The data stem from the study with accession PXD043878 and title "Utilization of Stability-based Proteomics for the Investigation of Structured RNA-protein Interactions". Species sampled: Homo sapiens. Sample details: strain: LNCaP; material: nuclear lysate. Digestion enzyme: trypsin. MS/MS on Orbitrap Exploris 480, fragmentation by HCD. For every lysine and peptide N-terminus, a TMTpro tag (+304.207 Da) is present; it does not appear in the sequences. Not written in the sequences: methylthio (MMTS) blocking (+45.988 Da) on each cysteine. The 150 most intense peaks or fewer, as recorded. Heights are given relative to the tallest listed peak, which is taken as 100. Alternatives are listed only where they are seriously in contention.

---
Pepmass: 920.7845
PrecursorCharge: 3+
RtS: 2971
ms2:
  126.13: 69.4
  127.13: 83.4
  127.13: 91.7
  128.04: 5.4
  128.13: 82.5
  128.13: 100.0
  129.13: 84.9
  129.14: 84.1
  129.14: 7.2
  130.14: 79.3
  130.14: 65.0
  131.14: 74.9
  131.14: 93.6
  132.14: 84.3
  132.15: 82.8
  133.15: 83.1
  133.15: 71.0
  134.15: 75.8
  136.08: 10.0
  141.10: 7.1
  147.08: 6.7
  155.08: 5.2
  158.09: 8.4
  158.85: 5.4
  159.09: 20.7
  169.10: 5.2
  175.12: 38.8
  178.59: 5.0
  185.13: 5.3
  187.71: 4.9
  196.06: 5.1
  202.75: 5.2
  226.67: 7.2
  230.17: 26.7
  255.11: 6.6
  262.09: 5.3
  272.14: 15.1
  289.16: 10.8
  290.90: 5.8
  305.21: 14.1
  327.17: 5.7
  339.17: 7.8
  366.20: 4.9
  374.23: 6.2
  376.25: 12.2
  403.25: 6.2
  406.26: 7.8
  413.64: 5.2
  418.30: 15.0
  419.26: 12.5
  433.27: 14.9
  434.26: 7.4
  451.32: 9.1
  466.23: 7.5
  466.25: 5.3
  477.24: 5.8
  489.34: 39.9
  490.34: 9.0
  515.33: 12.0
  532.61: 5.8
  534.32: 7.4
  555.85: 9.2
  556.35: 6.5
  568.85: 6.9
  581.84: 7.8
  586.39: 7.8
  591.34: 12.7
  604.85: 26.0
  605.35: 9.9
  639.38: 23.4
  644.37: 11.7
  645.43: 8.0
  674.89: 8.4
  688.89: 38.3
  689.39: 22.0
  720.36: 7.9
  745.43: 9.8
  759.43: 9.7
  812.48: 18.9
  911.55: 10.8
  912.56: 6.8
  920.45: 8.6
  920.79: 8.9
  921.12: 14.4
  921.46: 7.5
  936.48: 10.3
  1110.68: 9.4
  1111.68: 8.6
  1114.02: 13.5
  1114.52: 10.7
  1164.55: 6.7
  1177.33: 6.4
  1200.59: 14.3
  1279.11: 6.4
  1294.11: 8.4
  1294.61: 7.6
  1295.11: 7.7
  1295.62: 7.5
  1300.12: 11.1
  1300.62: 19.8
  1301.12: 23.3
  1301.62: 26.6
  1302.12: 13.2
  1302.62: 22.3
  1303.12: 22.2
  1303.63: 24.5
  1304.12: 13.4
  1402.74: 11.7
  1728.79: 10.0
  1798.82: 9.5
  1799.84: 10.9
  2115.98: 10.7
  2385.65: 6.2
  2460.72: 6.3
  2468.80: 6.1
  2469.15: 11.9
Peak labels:
- reporter ion, 126.13
- reporter ion, 127.13
- reporter ion, 127.13
- reporter ion, 128.13
- reporter ion, 128.13
- reporter ion, 129.13
- reporter ion, 129.14
- reporter ion, 129.14
- reporter ion, 130.14
- reporter ion, 130.14
- reporter ion, 131.14
- reporter ion, 131.14
- reporter ion, 132.14
- reporter ion, 132.15
- reporter ion, 133.15
- reporter ion, 133.15
- reporter ion, 134.15
- imm Y, 136.08
- y1-NH3, 158.09
- imm W, 159.09
- y1, 175.12
- y2-NH3, 272.14
- y2, 289.16
- cleaved tag, 305.21
- int TGPA, 327.17
- b1, 433.27
- y4, 515.33
- b2, 534.32
- b3, 591.34
- y5, 644.37
- b5, 759.43
- precursor+++, 920.79
- precursor+++ iso1, 921.12
- precursor+++ iso2, 921.46
- y7, 936.48
- y19++, 1114.02
- y19++ iso1, 1114.52
- y20++, 1164.55
- y9, 1200.59
- y15-NH3, 1798.82
- y15-NH3 iso1, 1799.84
Likeliest peptide: QTGPAWAGSERDYTYEELLNR
Probability: 99%
Other possibilities: none
Molecular formula: C115[13C]7H183N31[15N]2O40
Mass error: -5.8 ppm
Backbone bonds with an ion: 10 of 20
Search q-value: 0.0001
Measured neutral mass: 2759.332 Da
Cleavage: one end was not made by the enzyme
Order taken from the database: P4-A5, W6-D12, Y13-T14, Y15-E16